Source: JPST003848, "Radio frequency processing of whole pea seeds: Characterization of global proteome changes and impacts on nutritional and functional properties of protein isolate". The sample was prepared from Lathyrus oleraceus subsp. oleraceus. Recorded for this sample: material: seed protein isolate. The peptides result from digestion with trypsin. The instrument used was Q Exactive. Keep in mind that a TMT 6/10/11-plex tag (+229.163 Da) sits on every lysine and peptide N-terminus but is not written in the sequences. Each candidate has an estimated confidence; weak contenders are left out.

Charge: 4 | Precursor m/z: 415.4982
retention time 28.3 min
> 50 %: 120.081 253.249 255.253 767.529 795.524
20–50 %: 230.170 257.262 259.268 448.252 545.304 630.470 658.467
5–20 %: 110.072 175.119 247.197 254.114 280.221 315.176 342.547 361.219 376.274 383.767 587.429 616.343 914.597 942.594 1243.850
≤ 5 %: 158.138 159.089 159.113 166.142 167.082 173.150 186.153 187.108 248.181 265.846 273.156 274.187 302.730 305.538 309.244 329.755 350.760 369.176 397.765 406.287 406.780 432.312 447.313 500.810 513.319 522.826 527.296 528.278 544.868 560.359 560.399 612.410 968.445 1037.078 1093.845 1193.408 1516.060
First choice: KAHFTAPSSVR (prob. 0.99)
Modifications: only the fixed ones
Molecular formula: C69[13C]8H125N19[15N]2O19
Mass error: -2.0 ppm
Intensity explained: 59%
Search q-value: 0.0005
Measured neutral mass: 1657.964 Da
Residues whose order the peaks leave open: none
Peaks accounted for: Imm-H (110.072); Imm-F (120.081); SV-CO internal (159.113); y1 (175.119); SV internal (187.108); tag ion (230.170); b3^3 (265.846); y5^2 (273.156); y2 (274.187); y3 (361.219); y4 (448.252); b5-H2O^2 (513.319); y5-H2O (527.296); y5-NH3 (528.278); y5 (545.304); b1 (587.429); y6 (616.343); a2 (630.470); b2 (658.467); a3 (767.529); b3 (795.524); a4 (914.597); b4 (942.594)